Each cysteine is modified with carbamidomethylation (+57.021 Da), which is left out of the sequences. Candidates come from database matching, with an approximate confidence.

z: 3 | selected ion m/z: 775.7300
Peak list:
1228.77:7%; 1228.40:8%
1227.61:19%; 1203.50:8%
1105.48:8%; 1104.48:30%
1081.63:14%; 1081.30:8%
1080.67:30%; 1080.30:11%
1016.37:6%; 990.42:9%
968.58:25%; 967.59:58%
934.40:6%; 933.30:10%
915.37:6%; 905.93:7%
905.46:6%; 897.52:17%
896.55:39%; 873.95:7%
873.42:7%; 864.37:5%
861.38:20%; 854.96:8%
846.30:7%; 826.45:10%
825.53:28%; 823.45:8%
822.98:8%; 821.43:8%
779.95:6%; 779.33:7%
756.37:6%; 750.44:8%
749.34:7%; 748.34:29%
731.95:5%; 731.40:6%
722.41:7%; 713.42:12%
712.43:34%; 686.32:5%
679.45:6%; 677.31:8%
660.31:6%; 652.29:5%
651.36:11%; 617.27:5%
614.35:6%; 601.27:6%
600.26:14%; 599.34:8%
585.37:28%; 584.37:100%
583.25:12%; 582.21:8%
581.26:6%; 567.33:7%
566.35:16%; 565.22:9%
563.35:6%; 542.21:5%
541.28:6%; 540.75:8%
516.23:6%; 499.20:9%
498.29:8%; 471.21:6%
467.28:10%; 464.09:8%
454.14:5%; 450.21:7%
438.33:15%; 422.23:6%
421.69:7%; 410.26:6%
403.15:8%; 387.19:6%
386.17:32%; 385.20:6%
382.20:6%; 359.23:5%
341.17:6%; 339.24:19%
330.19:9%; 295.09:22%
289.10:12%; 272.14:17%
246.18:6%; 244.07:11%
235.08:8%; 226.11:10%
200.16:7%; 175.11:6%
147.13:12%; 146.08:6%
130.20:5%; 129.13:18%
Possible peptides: {"QCNLTSCSM(ox)FLAALKPQLVK": "very high, 99%"}
Modifications: oxidation on M9 | Theoretical neutral mass: 2324.1691 Da | Protein: Lysozyme (Tery_3633, Q10YH6) | Location: 203-222 | Precursor neutral mass: 2324.168 Da
What each peak is: 584.37 -> y5 | 967.59 -> y9 | 896.55 -> y8 | 712.43 -> y6 | 386.17 -> b3-NH3 | 1080.67 -> y10 | 825.53 -> y7 | 585.37 -> y5 isotope | 968.58 -> y9 isotope | 1227.61 -> y11 | 129.13 -> y1-H2O | 897.52 -> y8 isotope | 566.35 -> y5-H2O | 600.26 -> b5-NH3 | 147.13 -> y1 | 713.42 -> y6 isotope | 289.10 -> b2 | 244.07 -> y4 2+ | 1080.30 -> b9-H2O | 826.45 -> y7 isotope | 933.30 -> b8-H2O | 499.20 -> b4-NH3 | 540.75 -> y10 2+ | 403.15 -> b3 | 854.96 -> y15 2+ | 846.30 -> b7-H2O | 516.23 -> b4 | 601.27 -> b5-NH3 isotope | 387.19 -> b3-NH3 isotope | 341.17 -> y3-H2O | 731.40 -> y13 2+ | 905.46 -> y16 2+ | 246.18 -> y2 | 359.23 -> y3 | 686.32 -> b6-H2O | 864.37 -> b7 | 617.27 -> b5

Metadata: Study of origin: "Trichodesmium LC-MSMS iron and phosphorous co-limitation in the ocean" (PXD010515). The sample is from Trichodesmium erythraeum IMS101. Recorded for this sample: strain: IMS101. The proteins had been digested by trypsin. Spectra were acquired on Orbitrap Fusion. Fragment masses are of low resolution, good to about 0.5 m/z.